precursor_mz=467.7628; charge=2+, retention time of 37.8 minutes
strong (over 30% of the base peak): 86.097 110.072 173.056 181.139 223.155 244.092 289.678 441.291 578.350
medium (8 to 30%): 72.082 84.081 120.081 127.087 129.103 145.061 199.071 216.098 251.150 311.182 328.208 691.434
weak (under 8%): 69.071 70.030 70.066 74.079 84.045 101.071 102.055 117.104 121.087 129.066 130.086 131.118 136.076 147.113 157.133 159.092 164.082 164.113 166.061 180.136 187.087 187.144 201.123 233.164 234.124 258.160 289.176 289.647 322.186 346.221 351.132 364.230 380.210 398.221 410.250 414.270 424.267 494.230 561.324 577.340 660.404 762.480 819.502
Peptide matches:
1) DQIKKM(ox)R: 55%
2) something unlisted: 45%
Peak assignments:
578.350: y(4)+
289.678: y(4)++
691.434: y(5)+
346.221: y(5)++
819.502: y(6)+
410.250: y(6)++
244.092: b(2)+
258.160: y(2)-CH4SO+
561.324: y(4)-NH3+
216.098: a(2)+
84.045: imm Q-NH3
84.081: imm K-NH3
86.097: imm L/I
101.071: imm Q

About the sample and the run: Taxon: Homo sapiens. Recorded for this sample: material: skin, forearm (sun-exposed); extract: cellular fraction (NaCl/CHAPS). Cleaved with trypsin. The instrument used was LTQ Orbitrap Velos.